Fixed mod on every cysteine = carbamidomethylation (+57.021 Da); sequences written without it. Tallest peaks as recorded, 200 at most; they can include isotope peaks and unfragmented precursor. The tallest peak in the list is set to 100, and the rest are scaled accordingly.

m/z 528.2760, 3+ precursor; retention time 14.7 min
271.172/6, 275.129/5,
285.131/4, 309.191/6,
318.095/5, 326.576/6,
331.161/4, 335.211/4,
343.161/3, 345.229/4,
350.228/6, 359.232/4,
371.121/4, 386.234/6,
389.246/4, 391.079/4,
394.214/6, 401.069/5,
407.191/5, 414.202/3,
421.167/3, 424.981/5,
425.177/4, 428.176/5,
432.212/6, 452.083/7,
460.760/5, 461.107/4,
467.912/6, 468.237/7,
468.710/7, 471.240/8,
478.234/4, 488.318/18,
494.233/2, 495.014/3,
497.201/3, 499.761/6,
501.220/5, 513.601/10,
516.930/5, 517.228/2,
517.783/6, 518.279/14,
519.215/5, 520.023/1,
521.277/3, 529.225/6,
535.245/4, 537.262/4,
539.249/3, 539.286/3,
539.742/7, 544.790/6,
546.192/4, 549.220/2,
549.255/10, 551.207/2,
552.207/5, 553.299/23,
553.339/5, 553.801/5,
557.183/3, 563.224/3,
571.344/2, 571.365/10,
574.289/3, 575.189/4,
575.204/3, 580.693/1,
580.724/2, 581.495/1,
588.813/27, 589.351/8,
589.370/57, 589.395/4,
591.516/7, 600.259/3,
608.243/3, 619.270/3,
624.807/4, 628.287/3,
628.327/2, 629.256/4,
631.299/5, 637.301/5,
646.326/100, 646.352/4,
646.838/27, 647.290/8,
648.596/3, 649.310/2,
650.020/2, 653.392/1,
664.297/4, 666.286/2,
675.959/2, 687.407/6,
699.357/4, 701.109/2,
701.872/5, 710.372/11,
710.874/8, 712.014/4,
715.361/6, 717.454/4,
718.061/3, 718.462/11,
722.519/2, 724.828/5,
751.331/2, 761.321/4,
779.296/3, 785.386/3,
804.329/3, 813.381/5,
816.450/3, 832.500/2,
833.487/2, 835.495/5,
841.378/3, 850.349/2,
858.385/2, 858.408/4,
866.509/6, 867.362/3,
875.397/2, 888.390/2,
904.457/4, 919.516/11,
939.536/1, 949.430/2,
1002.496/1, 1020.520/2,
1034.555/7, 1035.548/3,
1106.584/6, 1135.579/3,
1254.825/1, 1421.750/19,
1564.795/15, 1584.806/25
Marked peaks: y3 at 389.246, y4 at 488.318, y5 at 589.370, y6 at 717.454, y6++ at 359.232, y7 at 832.500, y8 at 919.516, y9 at 1034.555, y9++ at 517.783, y10++ at 553.299, y11++ at 588.813, y12++ at 646.326, y13++ at 710.372, b3 at 407.191, b4 at 478.234, b5 at 549.255, b6 at 664.297, b7 at 751.331, y2-NH3 at 271.172, y5-H2O at 571.365, y6-H2O++ at 350.228, y10-NH3++ at 544.790, y13-NH3++ at 701.872, b10-H2O++ at 539.249, b10-NH3++ at 539.742, internal N(+0.98)SD at 318.095, internal SDK at 331.161, y10++ isotope at 553.801, y13++ isotope at 710.874
Matches:
1. YKDAAN(+0.98)SDKTVTIR	99%
Elemental formula: C67H111N19O25; Calculated mass: 1581.7999 Da; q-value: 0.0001; From protein: Peptidase M1 membrane alanine aminopeptidase domain-containing protein (SAMN05444388_104142, A0A1M5MDU4)

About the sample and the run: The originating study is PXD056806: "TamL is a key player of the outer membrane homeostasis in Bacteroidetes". The sample derives from Flavobacterium johnsoniae. The digestion used trypsin. The data come from timsTOF Pro.